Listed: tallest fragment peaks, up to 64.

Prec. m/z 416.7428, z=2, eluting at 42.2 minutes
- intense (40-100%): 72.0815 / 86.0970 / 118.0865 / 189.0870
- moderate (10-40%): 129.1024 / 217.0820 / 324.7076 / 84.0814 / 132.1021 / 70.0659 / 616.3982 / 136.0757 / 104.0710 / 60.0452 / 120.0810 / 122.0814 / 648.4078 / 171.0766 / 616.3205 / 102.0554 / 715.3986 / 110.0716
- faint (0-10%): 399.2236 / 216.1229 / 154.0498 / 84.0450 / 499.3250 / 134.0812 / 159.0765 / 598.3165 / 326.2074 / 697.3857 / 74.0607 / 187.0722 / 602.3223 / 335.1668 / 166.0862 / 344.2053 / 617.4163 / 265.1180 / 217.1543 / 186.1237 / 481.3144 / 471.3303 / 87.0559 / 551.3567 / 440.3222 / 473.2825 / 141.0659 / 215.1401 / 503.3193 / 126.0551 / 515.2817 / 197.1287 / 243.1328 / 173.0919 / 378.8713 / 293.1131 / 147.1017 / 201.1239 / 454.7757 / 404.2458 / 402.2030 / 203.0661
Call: SEGKLTVV
Certainty: 99%
Formula: C36H65N9O13 | Calculated mass: 831.4702 Da | Cleavages seen: 5 of 7 | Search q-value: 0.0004 | Protein match: Stalled ribosome sensor GCN1 (GCN1, Q92616) | Organism: Homo sapiens | Precursor neutral mass: 831.471 Da | Order taken from the database: S1-E2, G3-K4
Assigned peaks: 60.0452 (a1); 72.0815 (immonium V); 74.0607 (immonium T); 84.0450 (immonium E-18); 84.0814 (immonium K-17); 86.0970 (immonium L/I); 102.0554 (immonium E); 118.0865 (y1); 159.0765 (int EG-28); 186.1237 (int GK); 187.0722 (int EG); 189.0870 (a2); 197.1287 (int LT-18); 201.1239 (int TV); 215.1401 (int LT); 217.0820 (b2); 217.1543 (y2); 402.2030 (b4); 515.2817 (b5); 598.3165 (b6-18); 616.3982 (y6); 697.3857 (b7-18); 715.3986 (b7)

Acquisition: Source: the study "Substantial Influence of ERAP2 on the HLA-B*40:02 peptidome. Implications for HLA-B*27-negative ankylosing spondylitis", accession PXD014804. Source species: Homo sapiens. Experimental condition: strain: HMy2.C1R transfected with HLA-B*40:02; material: B lymphoblastoid cells; extract: HLA class I-bound peptides (W6/32 immunoaffinity, acid elution). Digestion protocol: none (no protease). For these measurements the instrument was Q Exactive and fragmentation was done by HCD.